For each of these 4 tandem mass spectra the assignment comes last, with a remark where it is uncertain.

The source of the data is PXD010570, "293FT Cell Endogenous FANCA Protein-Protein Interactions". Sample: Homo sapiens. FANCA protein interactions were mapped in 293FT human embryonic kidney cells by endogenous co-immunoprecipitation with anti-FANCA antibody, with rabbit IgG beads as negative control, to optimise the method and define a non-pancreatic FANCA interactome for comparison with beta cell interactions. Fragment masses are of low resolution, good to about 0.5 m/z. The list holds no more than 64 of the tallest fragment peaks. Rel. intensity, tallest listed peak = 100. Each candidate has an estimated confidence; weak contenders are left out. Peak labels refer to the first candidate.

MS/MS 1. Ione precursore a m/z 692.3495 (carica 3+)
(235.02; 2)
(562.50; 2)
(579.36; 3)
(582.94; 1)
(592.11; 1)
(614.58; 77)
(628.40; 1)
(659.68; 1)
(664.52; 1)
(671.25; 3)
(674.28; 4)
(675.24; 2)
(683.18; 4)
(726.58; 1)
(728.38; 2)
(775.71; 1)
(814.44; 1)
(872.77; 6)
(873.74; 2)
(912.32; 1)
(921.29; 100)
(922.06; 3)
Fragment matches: -
Possible sequences: unknown

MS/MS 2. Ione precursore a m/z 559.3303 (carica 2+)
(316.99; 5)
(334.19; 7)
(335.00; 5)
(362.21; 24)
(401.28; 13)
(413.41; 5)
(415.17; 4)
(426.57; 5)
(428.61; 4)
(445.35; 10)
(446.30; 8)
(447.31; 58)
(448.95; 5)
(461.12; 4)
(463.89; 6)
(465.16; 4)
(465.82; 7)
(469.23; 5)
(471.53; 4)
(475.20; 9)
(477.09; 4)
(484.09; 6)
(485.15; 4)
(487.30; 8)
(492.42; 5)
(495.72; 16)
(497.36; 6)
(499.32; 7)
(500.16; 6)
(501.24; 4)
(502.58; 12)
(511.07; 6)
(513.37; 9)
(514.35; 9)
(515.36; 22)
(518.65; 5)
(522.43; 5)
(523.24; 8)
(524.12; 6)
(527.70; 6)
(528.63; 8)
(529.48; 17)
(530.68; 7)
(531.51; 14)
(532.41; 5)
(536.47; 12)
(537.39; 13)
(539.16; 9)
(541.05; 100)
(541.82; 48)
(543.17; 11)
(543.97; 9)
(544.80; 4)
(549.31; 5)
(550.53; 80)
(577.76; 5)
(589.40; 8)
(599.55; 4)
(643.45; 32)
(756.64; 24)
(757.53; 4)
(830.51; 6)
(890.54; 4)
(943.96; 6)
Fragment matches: 401.28 = y3, 529.48 = y4, 643.45 = y5, 756.64 = y6, 447.31 = y7(2+), 362.21 = b3, 475.20 = b4, 589.40 = b5, 830.51 = b7, 334.19 = a3, 550.53 = p-H2O(2+), 757.53 = y6 iso1
Possible sequences:
1. [-17.0265]-QLHLNQLIR	99%

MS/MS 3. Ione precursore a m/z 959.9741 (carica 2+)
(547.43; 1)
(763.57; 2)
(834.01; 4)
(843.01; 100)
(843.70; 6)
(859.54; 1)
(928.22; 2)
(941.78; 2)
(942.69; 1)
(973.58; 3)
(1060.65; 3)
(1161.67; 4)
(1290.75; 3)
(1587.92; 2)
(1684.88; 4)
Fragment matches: -
Possible sequences: none found

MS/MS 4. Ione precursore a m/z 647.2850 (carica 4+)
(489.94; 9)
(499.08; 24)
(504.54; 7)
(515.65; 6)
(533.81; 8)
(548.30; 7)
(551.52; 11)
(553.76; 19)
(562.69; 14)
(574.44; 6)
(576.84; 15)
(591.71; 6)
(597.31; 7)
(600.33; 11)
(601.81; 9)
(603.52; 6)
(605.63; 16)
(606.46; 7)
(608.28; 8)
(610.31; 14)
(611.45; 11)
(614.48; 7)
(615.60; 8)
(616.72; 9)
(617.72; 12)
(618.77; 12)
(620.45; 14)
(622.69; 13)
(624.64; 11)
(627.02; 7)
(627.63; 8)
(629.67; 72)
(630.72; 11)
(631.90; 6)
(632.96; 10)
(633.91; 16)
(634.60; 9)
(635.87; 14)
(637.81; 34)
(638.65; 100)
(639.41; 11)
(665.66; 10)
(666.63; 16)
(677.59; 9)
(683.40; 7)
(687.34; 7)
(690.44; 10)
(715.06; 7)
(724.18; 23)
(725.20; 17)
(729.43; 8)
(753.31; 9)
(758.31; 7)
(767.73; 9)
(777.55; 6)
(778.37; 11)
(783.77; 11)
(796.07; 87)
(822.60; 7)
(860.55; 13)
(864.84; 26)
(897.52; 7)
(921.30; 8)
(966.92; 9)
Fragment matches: -
Possible sequences: no confident match